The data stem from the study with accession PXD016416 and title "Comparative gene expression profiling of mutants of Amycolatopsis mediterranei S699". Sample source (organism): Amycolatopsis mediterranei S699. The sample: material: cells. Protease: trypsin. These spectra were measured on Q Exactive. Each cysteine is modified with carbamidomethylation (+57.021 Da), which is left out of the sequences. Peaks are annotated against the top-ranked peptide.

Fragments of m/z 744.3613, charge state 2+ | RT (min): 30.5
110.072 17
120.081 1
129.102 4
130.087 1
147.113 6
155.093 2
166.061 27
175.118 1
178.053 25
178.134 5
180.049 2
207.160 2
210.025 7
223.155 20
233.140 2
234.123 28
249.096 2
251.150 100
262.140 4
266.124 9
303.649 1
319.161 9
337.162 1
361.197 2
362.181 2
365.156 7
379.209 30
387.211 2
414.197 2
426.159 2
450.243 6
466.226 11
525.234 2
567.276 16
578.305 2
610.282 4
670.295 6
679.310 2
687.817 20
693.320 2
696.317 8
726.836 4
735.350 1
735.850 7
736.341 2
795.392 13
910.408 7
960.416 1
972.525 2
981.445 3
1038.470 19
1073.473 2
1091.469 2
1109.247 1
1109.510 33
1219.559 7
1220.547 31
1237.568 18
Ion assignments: 110.072: immonium H; 120.081: immonium F; 129.102: y1-18; 130.087: y1-17; 147.113: y1; 223.155: a2; 233.140: b2-18; 251.150: b2; 262.140: y2; 266.124: HQ internal; 319.161: y3; 337.162: HQA internal; 361.197: b3-18; 362.181: b3-17; 379.209: b3; 450.243: b4; 466.226: y4; 567.276: y5; 578.305: b6; 610.282: y12-18^2; 679.310: y13-17^2; 687.817: y13^2; 696.317: y6; 735.350: precursor-18^2; 735.850: precursor-17^2; 795.392: y7; 910.408: y8; 981.445: y9; 1038.470: y10; 1109.510: y11; 1219.559: y12-18; 1220.547: y12-17; 1237.568: y12
Proposed sequence: LHQAGADVETFGDK
Conf.: 99%
Also possible: none found
Modifications: none
Elemental formula: C64H98N18O23
Monoisotopic mass: 1486.7052 Da
Precursor mass error: +1.9 ppm
Share of listed intensity explained: 75%
Bond coverage: 13 of 13
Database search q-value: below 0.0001
Protein match: UDP-N-acetylglucosamine 1-carboxyvinyltransferase (murA, A0A9R0P594)
Species: Amycolatopsis mediterranei
Neutral mass: 1486.708 Da